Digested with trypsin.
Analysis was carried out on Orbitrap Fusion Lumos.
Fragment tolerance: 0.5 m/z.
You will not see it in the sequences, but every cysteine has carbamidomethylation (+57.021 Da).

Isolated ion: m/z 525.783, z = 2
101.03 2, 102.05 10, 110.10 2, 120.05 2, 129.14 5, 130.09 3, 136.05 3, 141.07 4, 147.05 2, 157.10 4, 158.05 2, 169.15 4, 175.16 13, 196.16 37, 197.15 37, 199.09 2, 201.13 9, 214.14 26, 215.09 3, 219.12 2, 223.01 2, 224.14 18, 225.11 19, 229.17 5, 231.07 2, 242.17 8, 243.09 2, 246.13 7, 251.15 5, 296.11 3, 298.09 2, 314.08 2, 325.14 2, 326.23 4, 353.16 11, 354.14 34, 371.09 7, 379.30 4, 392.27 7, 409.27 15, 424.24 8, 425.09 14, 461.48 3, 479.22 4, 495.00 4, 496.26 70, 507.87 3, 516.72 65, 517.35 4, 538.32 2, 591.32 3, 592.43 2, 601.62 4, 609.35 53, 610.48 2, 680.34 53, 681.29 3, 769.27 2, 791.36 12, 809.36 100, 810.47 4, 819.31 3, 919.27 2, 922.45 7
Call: QLEALSYAR (0.99)
PTMs: none | Chemical formula: C46H75N13O15 | Calculated mass: 1049.5506 Da | Explained intensity: 77% | Cleavages seen: 8 of 8 | Neutral mass: 1049.551 Da | Residues whose order the peaks leave open: none
What each peak is: 101.03 a1 | 136.05 Y immonium | 157.10 y1-18 | 175.16 y1 | 214.14 a2 | 224.14 b2-18 | 225.11 b2-17 | 229.17 y2-17 | 242.17 b2 | 246.13 y2 | 353.16 b3-18 | 354.14 b3-17 | 371.09 b3 | 392.27 y3-17 | 409.27 y3 | 424.24 b4-18 | 425.09 b4-17 | 479.22 y4-17 | 496.26 y4 | 516.72 parent-18(2+) | 538.32 b5-17 | 591.32 y5-18 | 609.35 y5 | 610.48 y5 13C | 680.34 y6 | 681.29 y6 13C | 791.36 y7-18 | 809.36 y7 | 810.47 y7 13C | 922.45 y8